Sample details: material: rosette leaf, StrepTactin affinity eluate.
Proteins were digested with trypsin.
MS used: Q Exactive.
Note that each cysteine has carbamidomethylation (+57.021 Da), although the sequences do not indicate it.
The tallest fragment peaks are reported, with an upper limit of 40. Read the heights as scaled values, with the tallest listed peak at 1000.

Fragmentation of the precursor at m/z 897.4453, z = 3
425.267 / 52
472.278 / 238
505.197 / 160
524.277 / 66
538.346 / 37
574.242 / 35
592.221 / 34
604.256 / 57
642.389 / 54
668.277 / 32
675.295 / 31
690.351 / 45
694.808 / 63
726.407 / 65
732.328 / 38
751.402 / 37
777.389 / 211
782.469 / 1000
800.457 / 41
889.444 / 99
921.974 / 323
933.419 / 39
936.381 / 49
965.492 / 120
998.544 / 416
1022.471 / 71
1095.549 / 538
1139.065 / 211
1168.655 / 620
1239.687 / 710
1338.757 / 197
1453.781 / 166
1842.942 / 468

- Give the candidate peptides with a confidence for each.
  DIANSPYSPEYDVAGITDPFLHIR, 0.99

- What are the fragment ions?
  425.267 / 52 y3
472.278 / 238 ?
505.197 / 160 int PEYD
524.277 / 66 ?
538.346 / 37 y4
574.242 / 35 ?
592.221 / 34 ?
604.256 / 57 ?
642.389 / 54 ?
668.277 / 32 ?
675.295 / 31 int PEYDVA
690.351 / 45 ?
694.808 / 63 ?
726.407 / 65 ?
732.328 / 38 ?
751.402 / 37 ?
777.389 / 211 ?
782.469 / 1000 y6
800.457 / 41 ?
889.444 / 99 ?
921.974 / 323 y16++
933.419 / 39 ?
936.381 / 49 ?
965.492 / 120 y17++
998.544 / 416 y8
1022.471 / 71 ?
1095.549 / 538 y19++
1139.065 / 211 y20++
1168.655 / 620 y10
1239.687 / 710 y11
1338.757 / 197 y12
1453.781 / 166 y13
1842.942 / 468 y16

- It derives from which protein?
  AP-1 complex subunit gamma-2 (At1g60070, Q9ZUI6), residues 229 to 252 (shared; other genes: 4).

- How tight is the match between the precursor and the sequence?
  The theoretical value, m/z 897.4414, yields a relative error of +4.3 ppm.